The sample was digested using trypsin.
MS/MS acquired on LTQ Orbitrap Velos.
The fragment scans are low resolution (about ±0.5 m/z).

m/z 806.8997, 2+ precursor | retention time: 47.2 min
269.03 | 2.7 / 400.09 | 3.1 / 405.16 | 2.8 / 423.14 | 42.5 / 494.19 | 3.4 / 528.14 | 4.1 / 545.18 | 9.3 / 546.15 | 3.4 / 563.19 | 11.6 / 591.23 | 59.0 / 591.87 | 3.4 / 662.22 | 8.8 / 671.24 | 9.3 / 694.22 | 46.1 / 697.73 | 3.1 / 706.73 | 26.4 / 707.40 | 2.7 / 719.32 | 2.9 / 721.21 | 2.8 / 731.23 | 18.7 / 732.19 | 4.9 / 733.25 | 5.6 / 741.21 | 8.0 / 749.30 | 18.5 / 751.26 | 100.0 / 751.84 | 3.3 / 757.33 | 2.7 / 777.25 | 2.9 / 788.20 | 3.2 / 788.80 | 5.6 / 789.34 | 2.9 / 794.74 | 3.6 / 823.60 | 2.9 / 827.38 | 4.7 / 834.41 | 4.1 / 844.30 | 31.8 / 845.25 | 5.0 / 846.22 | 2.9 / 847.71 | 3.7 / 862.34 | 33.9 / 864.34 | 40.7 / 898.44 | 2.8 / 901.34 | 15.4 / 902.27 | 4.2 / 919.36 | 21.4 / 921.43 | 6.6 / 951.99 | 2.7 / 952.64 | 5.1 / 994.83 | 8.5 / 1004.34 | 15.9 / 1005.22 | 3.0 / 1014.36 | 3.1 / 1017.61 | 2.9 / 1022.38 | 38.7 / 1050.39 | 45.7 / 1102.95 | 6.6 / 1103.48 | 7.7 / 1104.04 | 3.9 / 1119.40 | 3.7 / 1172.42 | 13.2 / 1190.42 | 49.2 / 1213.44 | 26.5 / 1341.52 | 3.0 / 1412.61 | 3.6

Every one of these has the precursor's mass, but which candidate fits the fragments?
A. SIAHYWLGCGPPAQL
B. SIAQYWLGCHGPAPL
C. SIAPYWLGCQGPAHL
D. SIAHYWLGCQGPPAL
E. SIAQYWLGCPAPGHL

Pick E, SIAQYWLGCPAPGHL. Match counts for b and y ions: 6 for A, 17 for B, 8 for C, 5 for D and 22 for E.

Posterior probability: 99%
Fragment assignments: y2 = 269.03; y4 = 423.14; y5 = 494.19; y6 = 591.23; y7 = 694.22; y8 = 751.26; y9 = 864.34; y10 = 1050.39; y11 = 1213.44; y12 = 1341.52; y12 2+ = 671.24; y13 = 1412.61; y13 2+ = 706.73; b4 = 400.09; b5 = 563.19; b6 = 749.30; b7 = 862.34; b8 = 919.36; b9 = 1022.38; b10 = 1119.40; b11 = 1190.42; b14 2+ = 741.21; y4-H2O = 405.16; y8-H2O = 733.25; b5-H2O = 545.18; b6-H2O = 731.23; b7-H2O = 844.30; b8-H2O = 901.34; b9-H2O = 1004.34; b11-H2O = 1172.42; a6 = 721.21; a7 = 834.41; b9-H2O 13C = 1005.22